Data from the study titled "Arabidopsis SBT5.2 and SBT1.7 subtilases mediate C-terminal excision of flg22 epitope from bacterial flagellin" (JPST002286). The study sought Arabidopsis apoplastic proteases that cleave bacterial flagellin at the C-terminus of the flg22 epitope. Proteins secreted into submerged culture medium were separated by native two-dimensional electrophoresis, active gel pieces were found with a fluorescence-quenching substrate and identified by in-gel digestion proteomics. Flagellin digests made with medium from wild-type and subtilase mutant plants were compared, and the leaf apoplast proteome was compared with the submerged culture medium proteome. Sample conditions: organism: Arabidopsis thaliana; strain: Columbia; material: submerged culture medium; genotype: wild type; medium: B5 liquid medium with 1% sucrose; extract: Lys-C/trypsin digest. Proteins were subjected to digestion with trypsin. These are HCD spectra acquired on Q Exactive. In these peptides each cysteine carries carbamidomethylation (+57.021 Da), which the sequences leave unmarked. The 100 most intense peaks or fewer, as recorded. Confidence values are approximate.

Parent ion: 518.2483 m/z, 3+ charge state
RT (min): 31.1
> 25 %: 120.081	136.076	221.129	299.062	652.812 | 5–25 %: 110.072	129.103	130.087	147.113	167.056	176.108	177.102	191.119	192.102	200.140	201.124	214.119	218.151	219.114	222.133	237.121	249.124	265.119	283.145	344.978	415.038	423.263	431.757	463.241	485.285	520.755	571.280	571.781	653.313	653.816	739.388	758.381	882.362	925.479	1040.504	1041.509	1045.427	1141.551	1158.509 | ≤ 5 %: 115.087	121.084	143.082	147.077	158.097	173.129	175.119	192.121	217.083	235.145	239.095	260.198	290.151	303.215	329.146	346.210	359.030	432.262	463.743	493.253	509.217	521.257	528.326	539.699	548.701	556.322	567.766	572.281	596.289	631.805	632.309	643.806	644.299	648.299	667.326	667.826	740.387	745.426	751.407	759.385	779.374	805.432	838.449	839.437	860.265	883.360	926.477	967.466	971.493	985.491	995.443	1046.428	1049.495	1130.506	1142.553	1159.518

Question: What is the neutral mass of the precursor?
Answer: Applying (m/z − 1.00728) × 3 yields 1551.723 Da.

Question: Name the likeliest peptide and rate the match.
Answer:
* TFYTDSSGRDYIK	very strong

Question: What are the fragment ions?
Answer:
ion	m/z
a2	221.129
F immonium	120.081
Y immonium	136.076
y11²⁺	652.812
y1	147.113
y1-H2O	129.103
y11²⁺ M+1	653.313
y10²⁺	571.280
y1-NH3	130.087
b2	249.124
y9	1040.504
a2 M+1	222.133
y10²⁺ M+1	571.781
y8	925.479
int YT	265.119
y8²⁺	463.241
y11²⁺ M+2	653.816
y10	1141.551
y9 M+1	1041.509
y9²⁺	520.755
y3	423.263
y8 M+1	926.477
y7	838.449
y9²⁺ M+1	521.257
y8²⁺ M+1	463.743
y10 M+1	1142.553
y10²⁺ M+2	572.281
y11-H2O²⁺	643.806
y2	260.198
y11-NH3²⁺	644.299
y6	751.407
F immonium M+1	121.084
int TD	217.083

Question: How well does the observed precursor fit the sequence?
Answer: m/z (calc) = 518.2475; error = +1.6 ppm.